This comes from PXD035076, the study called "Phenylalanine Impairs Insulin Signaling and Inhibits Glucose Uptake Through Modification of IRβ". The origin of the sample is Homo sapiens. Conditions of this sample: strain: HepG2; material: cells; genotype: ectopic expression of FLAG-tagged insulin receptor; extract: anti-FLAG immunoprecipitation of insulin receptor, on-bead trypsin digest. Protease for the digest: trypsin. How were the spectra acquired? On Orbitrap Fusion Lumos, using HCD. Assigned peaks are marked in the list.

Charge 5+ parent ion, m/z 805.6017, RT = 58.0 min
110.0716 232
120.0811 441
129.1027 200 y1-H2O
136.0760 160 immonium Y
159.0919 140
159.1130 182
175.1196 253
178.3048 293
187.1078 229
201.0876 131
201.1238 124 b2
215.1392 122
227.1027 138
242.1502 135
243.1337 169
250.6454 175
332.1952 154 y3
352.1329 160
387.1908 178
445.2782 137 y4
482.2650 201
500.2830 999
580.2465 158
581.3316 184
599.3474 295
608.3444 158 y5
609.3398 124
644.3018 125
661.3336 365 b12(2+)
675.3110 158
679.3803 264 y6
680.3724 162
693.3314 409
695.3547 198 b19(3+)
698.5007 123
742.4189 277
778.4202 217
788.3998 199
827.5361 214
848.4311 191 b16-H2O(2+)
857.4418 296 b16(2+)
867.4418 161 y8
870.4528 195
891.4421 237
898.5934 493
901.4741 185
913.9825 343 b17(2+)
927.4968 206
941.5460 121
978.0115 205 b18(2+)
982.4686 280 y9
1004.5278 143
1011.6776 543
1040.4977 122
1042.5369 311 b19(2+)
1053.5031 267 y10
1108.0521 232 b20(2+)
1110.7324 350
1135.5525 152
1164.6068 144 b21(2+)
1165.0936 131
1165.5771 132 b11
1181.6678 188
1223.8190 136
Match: SLRPEAENNPGRPPPTLQEMIQMAAEIADGMAYLNAK
Conf.: very likely, 90%
Mods: none | Formula: C172H279N49O56S3 | Error: +1.7 ppm | Share of listed intensity explained: 30% | Backbone bonds with an ion: 16 of 36 | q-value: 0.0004 | From protein: Insulin receptor (INSR, P06213) | Protein positions: 1117-1153 | Organism: Homo sapiens